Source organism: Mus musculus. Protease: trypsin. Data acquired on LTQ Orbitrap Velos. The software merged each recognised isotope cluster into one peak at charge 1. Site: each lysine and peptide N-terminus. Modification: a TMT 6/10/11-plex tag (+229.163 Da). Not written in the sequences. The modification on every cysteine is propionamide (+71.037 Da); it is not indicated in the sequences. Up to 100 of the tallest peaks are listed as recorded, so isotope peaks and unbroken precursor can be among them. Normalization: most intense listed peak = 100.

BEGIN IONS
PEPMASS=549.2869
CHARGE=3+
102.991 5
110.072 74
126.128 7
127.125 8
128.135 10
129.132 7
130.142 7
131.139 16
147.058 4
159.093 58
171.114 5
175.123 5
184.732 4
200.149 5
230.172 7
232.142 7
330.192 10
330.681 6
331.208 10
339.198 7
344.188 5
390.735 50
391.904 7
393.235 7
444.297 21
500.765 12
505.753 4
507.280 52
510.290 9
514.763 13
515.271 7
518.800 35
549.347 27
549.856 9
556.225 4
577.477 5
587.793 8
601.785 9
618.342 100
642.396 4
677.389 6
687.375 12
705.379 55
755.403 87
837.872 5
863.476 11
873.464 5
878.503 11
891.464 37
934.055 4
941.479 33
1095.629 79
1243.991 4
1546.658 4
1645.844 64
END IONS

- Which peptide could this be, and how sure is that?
  YNPTWHCIVGR
Estimated probability: 99%

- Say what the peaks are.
  110.07 (imm. H) | 126.13 (tag reporter) | 127.13 (tag reporter) | 128.14 (tag reporter) | 129.13 (tag reporter) | 130.14 (tag reporter) | 131.14 (tag reporter) | 159.09 (imm. W) | 175.12 (y1) | 230.17 (whole tag) | 232.14 (y2) | 331.21 (y3) | 393.24 (b1) | 444.30 (y4) | 505.75 (b6-H2O^2) | 507.28 (b2) | 514.76 (b6^2) | 601.79 (b7^2) | 618.34 (y5) | 677.39 (a4) | 687.38 (b4-H2O) | 705.38 (b4) | 755.40 (y6) | 891.46 (b5) | 941.48 (y7) | 1645.84 (precursor)

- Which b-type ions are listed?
  b1, b2, b4, b5, b6 and b7.

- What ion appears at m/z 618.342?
  m/z 618.342 corresponds to y5, i.e. the last 5 residues (CIVGR), charge 1+.

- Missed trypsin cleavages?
  No.

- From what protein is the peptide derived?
  Dynein light chain 1, cytoplasmic (Dynll1, P63168), residues 50 to 60 (not unique: other genes encoding it, 2).